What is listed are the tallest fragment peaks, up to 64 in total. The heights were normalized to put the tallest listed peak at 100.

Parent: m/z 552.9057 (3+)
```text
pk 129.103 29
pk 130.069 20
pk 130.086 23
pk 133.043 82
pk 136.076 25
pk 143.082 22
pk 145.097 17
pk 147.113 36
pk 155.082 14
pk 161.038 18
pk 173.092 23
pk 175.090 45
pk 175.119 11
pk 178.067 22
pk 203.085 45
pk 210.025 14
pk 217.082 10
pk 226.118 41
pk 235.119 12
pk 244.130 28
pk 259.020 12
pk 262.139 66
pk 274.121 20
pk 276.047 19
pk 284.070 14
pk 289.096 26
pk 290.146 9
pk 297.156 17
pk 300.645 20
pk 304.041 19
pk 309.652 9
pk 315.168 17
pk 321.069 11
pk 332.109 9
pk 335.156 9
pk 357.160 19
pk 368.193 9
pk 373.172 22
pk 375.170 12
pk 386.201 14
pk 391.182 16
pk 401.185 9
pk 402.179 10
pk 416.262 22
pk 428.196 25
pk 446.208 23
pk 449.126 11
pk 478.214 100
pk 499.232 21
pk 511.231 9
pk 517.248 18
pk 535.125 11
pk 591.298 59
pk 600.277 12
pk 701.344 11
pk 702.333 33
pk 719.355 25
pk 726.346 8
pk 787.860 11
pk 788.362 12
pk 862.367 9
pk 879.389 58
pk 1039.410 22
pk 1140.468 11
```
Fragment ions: 147.113 y1, 262.139 y2, 391.182 y3, 478.214 y4, 591.298 y5, 719.355 y6, 879.389 y7, 1039.410 y8, 1140.468 y9, 203.085 b2, 274.121 b3, 375.170 b4, 446.208 b5, 517.248 b6, 129.103 y1-H2O, 130.086 y1-NH3, 244.130 y2-H2O, 373.172 y3-H2O, 701.344 y6-H2O, 702.333 y6-NH3, 862.367 y7-NH3, 357.160 b4-H2O, 428.196 b5-H2O, 499.232 b6-H2O, 600.277 b7-H2O, 175.090 a2, 143.082 AA internal, 145.097 AT-CO internal, 155.082 AT-H2O internal, 173.092 AT internal, 217.082 SE internal, 289.096 C(cam)Q internal, 315.168 AATA internal, 321.069 C(cam)C(cam) internal, 332.109 SED internal, 402.179 C(cam)QL internal, 449.126 C(cam)C(cam)Q internal, 133.043 immonium C(cam)
Peptide call: MAATAATC(cam)C(cam)QLSEDK
Estimated confidence: 0.99
Other possibilities: -
PTMs: carbamidomethylation on C8 and carbamidomethylation on C9; Chemical formula: C64H109N19O26S3; Monoisotopic mass: 1655.6953 Da; Bond coverage: 13 of 14; Protein: Alpha-fetoprotein (AFP, P02771); Protein positions: 454-468; Organism: Homo sapiens

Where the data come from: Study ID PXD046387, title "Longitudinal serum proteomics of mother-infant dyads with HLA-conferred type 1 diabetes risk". Sampled organism(s): Homo sapiens. Recorded for this sample: material: cord blood serum; clinical group: HLA-conferred type 1 diabetes risk; time: birth. Protease for the digest: trypsin. Precursors were fragmented using HCD; instrument: Q Exactive HF.